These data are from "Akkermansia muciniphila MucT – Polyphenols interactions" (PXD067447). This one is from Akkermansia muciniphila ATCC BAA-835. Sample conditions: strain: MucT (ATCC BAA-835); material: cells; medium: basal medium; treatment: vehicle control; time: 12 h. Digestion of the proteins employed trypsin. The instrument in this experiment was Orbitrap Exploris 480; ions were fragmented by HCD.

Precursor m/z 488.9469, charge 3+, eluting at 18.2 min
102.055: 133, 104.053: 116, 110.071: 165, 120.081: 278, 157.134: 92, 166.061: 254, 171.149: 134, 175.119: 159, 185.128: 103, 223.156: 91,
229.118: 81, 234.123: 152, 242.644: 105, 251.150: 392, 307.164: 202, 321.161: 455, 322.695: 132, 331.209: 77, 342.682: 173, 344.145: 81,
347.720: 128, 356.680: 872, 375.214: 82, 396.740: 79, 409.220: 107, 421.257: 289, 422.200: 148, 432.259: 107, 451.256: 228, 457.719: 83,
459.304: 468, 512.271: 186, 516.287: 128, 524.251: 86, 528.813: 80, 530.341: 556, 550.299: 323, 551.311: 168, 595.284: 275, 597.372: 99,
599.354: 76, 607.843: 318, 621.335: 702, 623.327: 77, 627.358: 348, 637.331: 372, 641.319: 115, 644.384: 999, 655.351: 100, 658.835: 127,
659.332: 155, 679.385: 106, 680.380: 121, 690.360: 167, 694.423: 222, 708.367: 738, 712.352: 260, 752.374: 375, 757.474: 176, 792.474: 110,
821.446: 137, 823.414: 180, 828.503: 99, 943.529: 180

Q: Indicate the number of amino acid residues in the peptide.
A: The peptide is 14 residues long.

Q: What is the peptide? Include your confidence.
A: IHSAIDALNAGVRK
How sure: 0.99
Alternatives: nothing close

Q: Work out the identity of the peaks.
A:
110.071 → Imm-H
223.156 → a(2)
251.150 → b(2)
322.695 → y(6)^2+
409.220 → b(4)
451.256 → y(13)^3+
459.304 → y(4)
528.813 → y(10)^2+
530.341 → y(5)
607.843 → y(12)^2+
627.358 → y(6)-NH3
637.331 → b(6)
644.384 → y(6)
690.360 → b(7)-H2O
708.367 → b(7)
757.474 → y(7)
821.446 → b(8)
828.503 → y(8)
943.529 → y(9)
Likely co-fragmented peptide: FARHEAMAEFVR, charge 3, m/z 488.58; its peaks: y(1) 175.119, b(3) 375.214, y(3) 421.257, b(4) 512.271, y(4) 550.299, y(5) 621.335, b(5) 641.319, b(6) 712.352, y(6) 752.374, y(7) 823.414